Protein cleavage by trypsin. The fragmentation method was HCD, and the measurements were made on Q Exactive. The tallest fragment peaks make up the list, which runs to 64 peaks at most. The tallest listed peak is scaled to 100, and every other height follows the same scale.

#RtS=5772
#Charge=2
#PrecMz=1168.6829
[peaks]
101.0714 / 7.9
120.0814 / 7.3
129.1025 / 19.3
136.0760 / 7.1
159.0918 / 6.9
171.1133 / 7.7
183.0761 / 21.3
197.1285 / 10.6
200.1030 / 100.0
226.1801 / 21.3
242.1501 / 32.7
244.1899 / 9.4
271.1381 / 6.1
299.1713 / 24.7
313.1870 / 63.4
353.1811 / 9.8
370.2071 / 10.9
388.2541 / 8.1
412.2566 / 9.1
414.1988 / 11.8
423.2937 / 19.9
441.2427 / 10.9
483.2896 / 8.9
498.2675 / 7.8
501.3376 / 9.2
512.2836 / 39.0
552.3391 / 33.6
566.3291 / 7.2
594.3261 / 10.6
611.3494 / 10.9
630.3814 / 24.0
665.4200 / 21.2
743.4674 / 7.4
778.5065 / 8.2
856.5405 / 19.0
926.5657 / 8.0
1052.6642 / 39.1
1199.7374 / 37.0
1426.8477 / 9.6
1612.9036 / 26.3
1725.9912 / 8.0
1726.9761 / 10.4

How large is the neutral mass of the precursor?
With 1.00728 as the proton mass, (m/z − 1.00728) × 2 = 2335.351 Da.

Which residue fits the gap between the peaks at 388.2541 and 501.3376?
Observed difference: 113.0835. Matching residue: leucine or isoleucine (L/I). Residue mass: 113.0841.

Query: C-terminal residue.
It is lysine (K).

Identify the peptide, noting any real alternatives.
1. AQIQAVIDANIFPVLIEILQK (prob. 0.99)

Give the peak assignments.
  101.0714 immonium Q
  120.0814 immonium F
  129.1025 y1-18
  171.1133 internal AV
  183.0761 b2-17
  197.1285 internal PV
  200.1030 b2
  242.1501 internal QI
  299.1713 internal QAV
  313.1870 b3
  370.2071 internal QIQ
  388.2541 y3
  412.2566 internal IQAV
  414.1988 internal IDAN
  423.2937 internal PVLI
  441.2427 b4
  501.3376 y4
  512.2836 b5
  552.3391 internal PVLIE
  594.3261 b6-17
  611.3494 b6
  630.3814 y5
  665.4200 internal PVLIEI
  743.4674 y6
  856.5405 y7
  1052.6642 y9
  1199.7374 y10
  1426.8477 y12
  1612.9036 y14
  1725.9912 y15

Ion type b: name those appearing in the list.
b2, b3, b4, b5 and b6.